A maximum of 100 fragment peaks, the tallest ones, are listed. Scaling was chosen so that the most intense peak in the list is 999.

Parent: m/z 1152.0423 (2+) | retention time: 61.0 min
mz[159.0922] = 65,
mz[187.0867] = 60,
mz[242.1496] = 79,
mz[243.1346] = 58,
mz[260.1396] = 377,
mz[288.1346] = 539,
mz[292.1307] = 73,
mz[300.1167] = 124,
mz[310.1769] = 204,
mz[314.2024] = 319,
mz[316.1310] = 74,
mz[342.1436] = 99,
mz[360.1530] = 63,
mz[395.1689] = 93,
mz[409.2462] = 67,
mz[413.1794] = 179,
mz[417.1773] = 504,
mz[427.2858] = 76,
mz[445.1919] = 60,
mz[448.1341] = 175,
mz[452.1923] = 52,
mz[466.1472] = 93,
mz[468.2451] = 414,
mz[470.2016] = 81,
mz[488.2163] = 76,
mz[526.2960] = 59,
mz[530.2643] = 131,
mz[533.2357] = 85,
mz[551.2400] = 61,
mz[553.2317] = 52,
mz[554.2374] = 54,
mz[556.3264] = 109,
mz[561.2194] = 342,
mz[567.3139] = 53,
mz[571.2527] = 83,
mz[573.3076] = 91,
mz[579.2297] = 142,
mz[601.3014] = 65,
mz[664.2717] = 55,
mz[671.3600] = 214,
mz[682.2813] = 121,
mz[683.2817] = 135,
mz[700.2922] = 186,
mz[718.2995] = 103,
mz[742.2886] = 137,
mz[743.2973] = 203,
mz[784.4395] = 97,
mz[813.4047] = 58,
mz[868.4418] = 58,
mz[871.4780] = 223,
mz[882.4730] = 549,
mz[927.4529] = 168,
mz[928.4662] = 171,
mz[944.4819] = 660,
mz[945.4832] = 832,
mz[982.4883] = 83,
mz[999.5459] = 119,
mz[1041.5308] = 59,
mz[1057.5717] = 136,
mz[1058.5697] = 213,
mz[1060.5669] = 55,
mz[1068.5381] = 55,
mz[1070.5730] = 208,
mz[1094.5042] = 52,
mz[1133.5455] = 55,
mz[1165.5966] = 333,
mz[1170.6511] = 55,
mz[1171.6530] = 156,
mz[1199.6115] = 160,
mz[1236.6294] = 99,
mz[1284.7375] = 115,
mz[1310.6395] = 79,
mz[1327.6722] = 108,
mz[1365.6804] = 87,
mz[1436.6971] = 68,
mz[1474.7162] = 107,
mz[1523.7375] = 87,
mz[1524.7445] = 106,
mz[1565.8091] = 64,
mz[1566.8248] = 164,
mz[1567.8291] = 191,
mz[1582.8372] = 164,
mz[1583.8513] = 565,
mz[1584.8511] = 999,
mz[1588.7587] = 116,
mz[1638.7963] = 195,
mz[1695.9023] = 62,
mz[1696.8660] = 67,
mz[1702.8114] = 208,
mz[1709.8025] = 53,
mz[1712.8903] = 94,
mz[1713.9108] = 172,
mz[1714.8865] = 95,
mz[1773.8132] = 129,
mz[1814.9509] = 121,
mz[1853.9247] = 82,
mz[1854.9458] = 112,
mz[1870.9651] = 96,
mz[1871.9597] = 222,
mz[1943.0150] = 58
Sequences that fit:
* TWELANNM[Oxidation]QEAQSIDEIYK[Label:2H(4)] | 0.99
PTMs: oxidation on M8 and a SILAC label on K19
Chemical formula: C99H147[2H]4N25O36S
Calculated monoisotopic mass: 2302.0725 Da
Matched intensity: 28%
Bonds covered: 16 of 18
Protein: COP9 signalosome complex subunit 5 (COPS5, Q92905)
Organism: Homo sapiens
Neutral mass: 2302.070 Da
Residues the ladder does not order: T1-W2, Y18-K19
Annotation:
159.0922	imm(W)
260.1396	a2
288.1346	b2
314.2024	y2
417.1773	b3
427.2858	y3
445.1919	internal SIDE
530.2643	b4
556.3264	y4
573.3076	a5
601.3014	b5
671.3600	y5
784.4395	y6
871.4780	y7
982.4883	y8-NH3
999.5459	y8
1070.5730	y9
1199.6115	y10
1310.6395	y11-NH3
1327.6722	y11
1474.7162	y12
1588.7587	y13
1638.7963	y14-CH4SO
1702.8114	y14
1773.8132	y15

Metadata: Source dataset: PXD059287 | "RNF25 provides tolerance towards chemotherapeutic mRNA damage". The sample originates from Homo sapiens. SILAC HAP1 lysates (RIPA, 500 mM NaCl, sonication) pooled 1:1:1, acetone precipitated, trypsin digested; diGly antibody or TiO2 enrichment, SCX fractionation, StageTips; nanoLC C18 55 cm, DDA top15 HCD on Orbitrap. The sample: strain: HAP1; material: cells; dose: 5 µM; time: 4 hours; extract: diGly (ubiquitin remnant) peptide enrichment. Protease: trypsin. Instrument and fragmentation method: Q Exactive Plus, HCD.